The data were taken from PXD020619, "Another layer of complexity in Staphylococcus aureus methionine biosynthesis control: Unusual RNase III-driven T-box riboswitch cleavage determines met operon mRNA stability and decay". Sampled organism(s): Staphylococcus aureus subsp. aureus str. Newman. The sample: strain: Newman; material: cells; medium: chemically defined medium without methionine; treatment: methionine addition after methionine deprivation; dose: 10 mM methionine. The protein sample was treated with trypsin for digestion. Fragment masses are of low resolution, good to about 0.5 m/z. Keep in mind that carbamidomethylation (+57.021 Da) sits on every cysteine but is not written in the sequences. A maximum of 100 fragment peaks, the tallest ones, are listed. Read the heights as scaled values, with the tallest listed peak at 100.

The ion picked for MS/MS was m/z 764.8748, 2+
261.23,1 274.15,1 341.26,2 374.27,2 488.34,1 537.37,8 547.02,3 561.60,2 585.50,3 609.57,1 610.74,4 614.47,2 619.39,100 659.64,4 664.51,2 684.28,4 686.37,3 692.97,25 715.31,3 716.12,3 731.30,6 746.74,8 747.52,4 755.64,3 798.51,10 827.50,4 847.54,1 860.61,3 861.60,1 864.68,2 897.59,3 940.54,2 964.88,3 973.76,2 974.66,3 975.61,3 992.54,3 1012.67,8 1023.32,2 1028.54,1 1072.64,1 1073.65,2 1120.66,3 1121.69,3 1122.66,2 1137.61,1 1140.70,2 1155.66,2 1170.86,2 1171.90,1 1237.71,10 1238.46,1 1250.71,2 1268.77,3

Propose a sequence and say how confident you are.
GSFPQDVNFYINK
Est. probability: 0.99

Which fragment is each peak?
261.23 (y2) | 374.27 (y3) | 537.37 (y4) | 798.51 (y6) | 897.59 (y7) | 1012.67 (y8) | 1140.70 (y9) | 1237.71 (y10) | 619.39 (y10++) | 692.97 (y11++) | 731.30 (b7) | 992.54 (b9) | 1268.77 (b11) | 827.50 (b8-H2O) | 974.66 (b9-H2O) | 975.61 (b9-NH3)